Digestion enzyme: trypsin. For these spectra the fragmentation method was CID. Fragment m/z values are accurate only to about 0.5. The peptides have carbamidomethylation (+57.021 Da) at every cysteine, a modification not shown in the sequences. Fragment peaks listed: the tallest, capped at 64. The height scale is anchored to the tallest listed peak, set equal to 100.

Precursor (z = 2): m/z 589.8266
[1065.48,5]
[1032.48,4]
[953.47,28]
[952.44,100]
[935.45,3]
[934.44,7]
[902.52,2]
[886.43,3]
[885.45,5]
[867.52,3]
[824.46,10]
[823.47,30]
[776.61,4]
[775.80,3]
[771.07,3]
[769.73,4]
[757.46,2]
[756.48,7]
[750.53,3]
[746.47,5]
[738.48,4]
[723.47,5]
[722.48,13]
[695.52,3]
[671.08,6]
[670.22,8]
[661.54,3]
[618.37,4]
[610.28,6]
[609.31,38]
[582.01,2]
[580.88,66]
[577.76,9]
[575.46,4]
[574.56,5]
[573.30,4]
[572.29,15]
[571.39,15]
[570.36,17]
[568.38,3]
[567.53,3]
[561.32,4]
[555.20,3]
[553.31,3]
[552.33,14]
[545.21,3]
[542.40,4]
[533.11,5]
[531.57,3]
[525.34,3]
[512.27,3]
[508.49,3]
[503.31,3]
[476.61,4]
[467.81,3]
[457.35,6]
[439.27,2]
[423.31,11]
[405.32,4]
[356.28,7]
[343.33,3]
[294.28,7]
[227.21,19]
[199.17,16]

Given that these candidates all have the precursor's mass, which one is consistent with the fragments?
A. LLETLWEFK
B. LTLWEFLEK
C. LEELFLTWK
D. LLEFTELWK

A, that is, LLETLWEFK. Tally of matched b and y ions: 16 for A, 3 for B, 3 for C and 10 for D.

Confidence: 0.99
Explained peaks: 199.17 is a2, 227.21 is b2, 294.28 is y2, 356.28 is b3, 405.32 is y3-H2O, 423.31 is y3, 439.27 is b4-H2O, 457.35 is b4, 542.40 is a5, 552.33 is b5-H2O, 553.31 is b5-H2O iso1, 570.36 is b5, 580.88 is p-H2O++, 609.31 is y4, 610.28 is y4 iso1, 722.48 is y5, 723.47 is y5 iso1, 738.48 is b6-H2O, 756.48 is b6, 757.46 is b6 iso1, 823.47 is y6, 824.46 is y6 iso1, 867.52 is b7-H2O, 885.45 is b7, 886.43 is b7 iso1, 934.44 is y7-H2O, 952.44 is y7, 953.47 is y7 iso1